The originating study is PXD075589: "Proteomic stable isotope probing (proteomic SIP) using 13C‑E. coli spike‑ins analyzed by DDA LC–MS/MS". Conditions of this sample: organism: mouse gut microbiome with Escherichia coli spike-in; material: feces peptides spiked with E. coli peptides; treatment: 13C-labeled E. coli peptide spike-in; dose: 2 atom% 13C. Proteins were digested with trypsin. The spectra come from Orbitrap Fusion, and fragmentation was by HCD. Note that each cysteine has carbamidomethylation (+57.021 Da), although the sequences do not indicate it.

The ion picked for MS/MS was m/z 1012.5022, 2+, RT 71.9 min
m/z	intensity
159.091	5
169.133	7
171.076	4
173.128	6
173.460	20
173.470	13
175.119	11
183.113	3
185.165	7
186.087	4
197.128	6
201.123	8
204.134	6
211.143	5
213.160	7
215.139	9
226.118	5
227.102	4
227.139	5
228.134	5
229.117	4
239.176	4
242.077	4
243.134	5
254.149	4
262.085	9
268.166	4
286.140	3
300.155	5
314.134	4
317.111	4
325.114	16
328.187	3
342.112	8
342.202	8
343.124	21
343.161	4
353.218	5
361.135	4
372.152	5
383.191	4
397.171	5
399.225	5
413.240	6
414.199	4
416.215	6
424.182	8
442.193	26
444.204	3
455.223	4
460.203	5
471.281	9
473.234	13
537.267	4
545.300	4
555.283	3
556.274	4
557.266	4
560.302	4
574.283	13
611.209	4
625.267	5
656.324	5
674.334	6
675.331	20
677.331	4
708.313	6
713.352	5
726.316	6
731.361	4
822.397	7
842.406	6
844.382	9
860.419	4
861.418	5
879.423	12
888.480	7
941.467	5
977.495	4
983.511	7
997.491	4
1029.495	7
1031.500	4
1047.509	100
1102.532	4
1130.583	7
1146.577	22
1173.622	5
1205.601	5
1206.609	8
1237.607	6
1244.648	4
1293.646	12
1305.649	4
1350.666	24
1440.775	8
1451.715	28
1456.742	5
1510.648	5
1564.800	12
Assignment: DGSTVLTGFVPAGFTTGPDGK
Conf.: firm
Mods: none | Monoisotopic mass: 2022.9898 Da | Error: +0.0 ppm | Bond coverage: 14 of 20 | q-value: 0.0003 | Order not shown by the fragments: D1-T4, P11-A12, P18-D19, G20-K21
Assigned peaks: 169.133 int VP-CO, 173.128 int TV-CO, 183.113 int TV-H2O, 185.165 int VL-CO, 197.128 int VP, 201.123 int TV, 204.134 y2+, 213.160 int VL, 215.139 int LT, 226.118 int PAG, 242.077 b3-H2O+, 268.166 int VPA, 343.124 b4-H2O+, 361.135 b4+, 416.215 y4+, 442.193 b5-H2O+, 455.223 y5-H2O+, 460.203 b5+, 473.234 y5+, 556.274 y6-H2O+, 574.283 y6+, 656.324 b7-H2O+, 674.334 b7+, 675.331 y7+, 713.352 b8-H2O+, 731.361 b8+, 822.397 y8+, 860.419 b9-H2O+, 861.418 b9-H2O+ isotope, 879.423 y9+, 977.495 b10+, 1029.495 y11-H2O+, 1047.509 y11+, 1146.577 y12+, 1293.646 y13+, 1350.666 y14+, 1451.715 y15+, 1564.800 y16+